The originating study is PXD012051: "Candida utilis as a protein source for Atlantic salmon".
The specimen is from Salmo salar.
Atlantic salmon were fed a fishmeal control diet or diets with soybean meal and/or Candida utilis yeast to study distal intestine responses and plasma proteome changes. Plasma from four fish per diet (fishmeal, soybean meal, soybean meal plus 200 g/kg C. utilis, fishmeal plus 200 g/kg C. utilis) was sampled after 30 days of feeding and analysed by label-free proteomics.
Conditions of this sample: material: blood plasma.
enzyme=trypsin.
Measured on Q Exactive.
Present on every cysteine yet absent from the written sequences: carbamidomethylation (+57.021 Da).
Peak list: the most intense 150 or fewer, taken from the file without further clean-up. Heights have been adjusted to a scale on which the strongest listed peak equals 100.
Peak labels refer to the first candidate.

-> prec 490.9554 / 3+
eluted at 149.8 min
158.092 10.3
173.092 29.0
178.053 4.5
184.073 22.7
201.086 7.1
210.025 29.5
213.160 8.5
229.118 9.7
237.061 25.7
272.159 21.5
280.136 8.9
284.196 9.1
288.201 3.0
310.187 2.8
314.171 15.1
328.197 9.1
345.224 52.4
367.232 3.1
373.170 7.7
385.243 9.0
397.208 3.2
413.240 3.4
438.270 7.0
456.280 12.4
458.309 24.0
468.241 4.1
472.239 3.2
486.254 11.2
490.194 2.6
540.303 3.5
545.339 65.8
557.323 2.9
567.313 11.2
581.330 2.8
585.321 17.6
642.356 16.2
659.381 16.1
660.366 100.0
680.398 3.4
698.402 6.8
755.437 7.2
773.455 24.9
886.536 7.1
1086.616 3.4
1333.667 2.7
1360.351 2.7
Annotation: 288.201 y2, 345.224 y3, 458.309 y4, 545.339 y5, 660.366 y6, 773.455 y7, 886.536 y8, 1086.616 y10, 173.092 b2, 272.159 b3, 385.243 b4, 456.280 b5, 585.321 b6, 698.402 b7, 158.092 y1-NH3, 328.197 y3-NH3, 642.356 y6-H2O, 755.437 y7-H2O, 367.232 b4-H2O, 438.270 b5-H2O, 567.313 b6-H2O, 680.398 b7-H2O, 201.086 AE internal, 213.160 VL internal, 229.118 LN[Deamidated] internal, 284.196 AVL internal, 314.171 LAE internal, 373.170 N[Deamidated]SLG internal, 413.240 VLAE internal
Suggested sequence: TAVLAELLN[Deamidated]SLGLR
P(correct): 99%
Other candidates: none close
Chemical formula: C65H115N17O21
Precursor error: -0.7 ppm
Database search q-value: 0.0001
Stretches of unproven order: T1-A2, L13-R14